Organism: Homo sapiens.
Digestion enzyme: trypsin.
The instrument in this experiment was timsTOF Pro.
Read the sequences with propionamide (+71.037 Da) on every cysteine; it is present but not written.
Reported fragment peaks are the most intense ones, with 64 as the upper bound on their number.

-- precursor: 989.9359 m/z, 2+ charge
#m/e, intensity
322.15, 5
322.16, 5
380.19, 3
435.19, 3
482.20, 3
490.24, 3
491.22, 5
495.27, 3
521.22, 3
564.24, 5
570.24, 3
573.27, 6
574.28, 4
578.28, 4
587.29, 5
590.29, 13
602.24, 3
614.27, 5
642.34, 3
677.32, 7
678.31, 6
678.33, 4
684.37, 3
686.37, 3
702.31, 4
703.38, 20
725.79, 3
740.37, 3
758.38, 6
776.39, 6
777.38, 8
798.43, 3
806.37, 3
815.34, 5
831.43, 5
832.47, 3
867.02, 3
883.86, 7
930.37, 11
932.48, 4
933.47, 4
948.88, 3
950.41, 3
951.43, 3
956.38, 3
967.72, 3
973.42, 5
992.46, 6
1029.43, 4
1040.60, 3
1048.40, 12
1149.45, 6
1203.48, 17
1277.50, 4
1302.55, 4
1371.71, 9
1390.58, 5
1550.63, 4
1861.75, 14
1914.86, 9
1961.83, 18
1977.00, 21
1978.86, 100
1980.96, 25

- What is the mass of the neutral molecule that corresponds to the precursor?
  1977.857 Da [(m/z − 1.00728) × 2].

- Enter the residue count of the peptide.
  Number of residues: 16.

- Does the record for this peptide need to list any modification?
  Yes; oxidation on M6 and oxidation on M15.

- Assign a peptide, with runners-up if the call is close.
  VLESTM[Oxidation]VCVDNSEYM[Oxidation]R - near certain, 99%

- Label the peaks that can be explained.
  322.16 y2, 570.24 y9-CH4SO++, 602.24 y9++, 614.27 y4, 677.32 b6, 758.38 b7-H2O, 776.39 b7, 815.34 y6, 883.86 y14++, 930.37 y7, 1029.43 y8, 1203.48 y9, 1302.55 y10, 1550.63 y12, 1978.86 p

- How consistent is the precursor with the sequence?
  The error is +4.6 ppm, given a calculated m/z of 989.9314.

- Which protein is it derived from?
  26S proteasome non-ATPase regulatory subunit 4 (PSMD4, P55036), residues 2 to 17.

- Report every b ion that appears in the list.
  b6 and b7.

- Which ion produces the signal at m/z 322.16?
  Peak m/z 322.16 -> y2: the last 2 residues (MR), charge 1+.